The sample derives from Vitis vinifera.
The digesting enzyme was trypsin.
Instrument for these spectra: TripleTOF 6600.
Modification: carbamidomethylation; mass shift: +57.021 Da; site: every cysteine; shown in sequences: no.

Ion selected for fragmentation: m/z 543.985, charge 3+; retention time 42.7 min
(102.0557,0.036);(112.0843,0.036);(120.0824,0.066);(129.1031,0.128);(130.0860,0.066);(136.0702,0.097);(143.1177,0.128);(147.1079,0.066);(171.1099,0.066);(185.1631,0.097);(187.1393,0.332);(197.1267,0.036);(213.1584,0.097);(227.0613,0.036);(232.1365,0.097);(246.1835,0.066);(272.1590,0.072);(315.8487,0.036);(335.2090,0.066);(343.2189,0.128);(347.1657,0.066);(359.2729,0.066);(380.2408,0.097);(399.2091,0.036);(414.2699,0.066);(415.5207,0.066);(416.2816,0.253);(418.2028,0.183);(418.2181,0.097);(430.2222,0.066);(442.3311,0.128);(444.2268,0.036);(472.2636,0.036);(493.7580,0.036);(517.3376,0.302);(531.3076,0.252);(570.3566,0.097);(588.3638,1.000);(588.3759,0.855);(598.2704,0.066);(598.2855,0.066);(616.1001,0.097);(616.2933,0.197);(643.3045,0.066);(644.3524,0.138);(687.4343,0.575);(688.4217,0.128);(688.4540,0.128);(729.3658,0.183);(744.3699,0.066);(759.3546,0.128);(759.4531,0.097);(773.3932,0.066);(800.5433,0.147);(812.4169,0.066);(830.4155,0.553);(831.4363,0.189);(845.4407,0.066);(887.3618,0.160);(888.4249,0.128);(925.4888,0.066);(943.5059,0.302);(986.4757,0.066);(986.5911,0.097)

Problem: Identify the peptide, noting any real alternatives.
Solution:
#1 TIKETADALVATGLVK - high, 99%

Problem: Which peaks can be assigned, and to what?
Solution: 147.1079: y1; 246.1835: y2; 359.2729: y3; 416.2816: y4; 517.3376: y5; 588.3759: y6; 687.4343: y7; 800.5433: y8; 986.5911: y10; 472.2636: b4; 644.3524: b6; 830.4155: b8; 943.5059: b9; 129.1031: y1-H2O; 130.0860: y1-NH3; 570.3566: y6-H2O; 335.2090: y7-H2O²⁺; 197.1267: b2-H2O; 812.4169: b8-H2O; 925.4888: b9-H2O; 187.1393: a2; 143.1177: int. VA-CO; 171.1099: int. VA; 185.1631: int. LV-CO; 213.1584: int. LV; 272.1590: int. VAT; 430.2222: int. KETA; 102.0557: immonium E

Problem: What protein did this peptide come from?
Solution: Alpha-galactosidase (VitviT2T_016179, A0ABY9CPX6), residues 70 to 85 (shared; other genes: 2).

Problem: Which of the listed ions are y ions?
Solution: y1, y2, y3, y4, y5, y6, y7, y8 and y10.

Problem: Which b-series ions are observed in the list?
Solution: b4, b6, b8 and b9.